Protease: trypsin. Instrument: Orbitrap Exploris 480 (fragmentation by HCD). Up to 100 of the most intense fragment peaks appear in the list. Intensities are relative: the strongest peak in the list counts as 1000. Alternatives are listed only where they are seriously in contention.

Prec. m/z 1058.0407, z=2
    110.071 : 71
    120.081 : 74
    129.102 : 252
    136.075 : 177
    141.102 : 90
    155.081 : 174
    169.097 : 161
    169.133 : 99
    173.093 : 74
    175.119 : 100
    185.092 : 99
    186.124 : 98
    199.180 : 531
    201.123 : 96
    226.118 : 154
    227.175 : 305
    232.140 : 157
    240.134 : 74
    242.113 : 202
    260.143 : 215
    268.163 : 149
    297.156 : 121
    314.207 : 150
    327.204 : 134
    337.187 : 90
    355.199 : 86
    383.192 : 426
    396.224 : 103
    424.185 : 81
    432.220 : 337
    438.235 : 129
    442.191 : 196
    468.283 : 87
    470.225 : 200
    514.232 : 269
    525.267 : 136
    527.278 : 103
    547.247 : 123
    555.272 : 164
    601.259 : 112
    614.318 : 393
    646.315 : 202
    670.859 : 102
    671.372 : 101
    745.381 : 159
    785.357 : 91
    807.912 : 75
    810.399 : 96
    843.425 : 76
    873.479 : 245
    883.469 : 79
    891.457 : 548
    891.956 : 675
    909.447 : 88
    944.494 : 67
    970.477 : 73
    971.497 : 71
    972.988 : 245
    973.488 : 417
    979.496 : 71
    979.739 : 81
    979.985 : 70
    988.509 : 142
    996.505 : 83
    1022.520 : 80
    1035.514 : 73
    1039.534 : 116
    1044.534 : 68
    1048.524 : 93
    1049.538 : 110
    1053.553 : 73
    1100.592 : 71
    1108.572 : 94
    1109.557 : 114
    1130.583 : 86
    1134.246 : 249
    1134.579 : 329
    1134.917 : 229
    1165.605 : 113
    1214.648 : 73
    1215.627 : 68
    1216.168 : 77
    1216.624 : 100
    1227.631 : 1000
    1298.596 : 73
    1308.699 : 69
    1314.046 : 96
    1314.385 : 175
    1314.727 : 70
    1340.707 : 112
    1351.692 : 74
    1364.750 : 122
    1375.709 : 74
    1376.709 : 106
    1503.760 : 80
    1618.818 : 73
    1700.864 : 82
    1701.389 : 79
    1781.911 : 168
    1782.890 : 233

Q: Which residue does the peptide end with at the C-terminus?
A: That is arginine (R).

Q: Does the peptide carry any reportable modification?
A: No modifications to list.

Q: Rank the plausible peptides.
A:
* AVYPAGSELPAADKVVDAEGR	very high

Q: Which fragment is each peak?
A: Imm-Y at 136.075; y1 at 175.119; PAG internal at 226.118; y2 at 232.140; PAA internal at 240.134; y4 at 432.220; PAGSE internal at 442.191; y5 at 547.247; y12++ at 614.318; b7 at 646.315; y13++ at 670.859; y7 at 745.381; y8 at 873.479; y18++ at 891.457; y18++ iso1 at 891.956; y19++ at 972.988; y19++ iso1 at 973.488; y9 at 988.509; y20++ at 1022.520; p-NH3++ at 1049.538; b12-H2O at 1109.557; y11 at 1130.583; y12 at 1227.631; y13 at 1340.707; y18 at 1781.911

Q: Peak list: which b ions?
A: b7.

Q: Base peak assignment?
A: The annotation at m/z 1227.631 is y12, which stands for the last 12 residues (PAADKVVDAEGR), charge 1+.

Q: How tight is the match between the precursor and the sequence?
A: By calculation the m/z is 1058.0395, which means an error of +1.2 ppm.

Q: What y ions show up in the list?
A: y1, y2, y4, y5, y7, y8, y9, y11, y12, y13, y18, y19 and y20.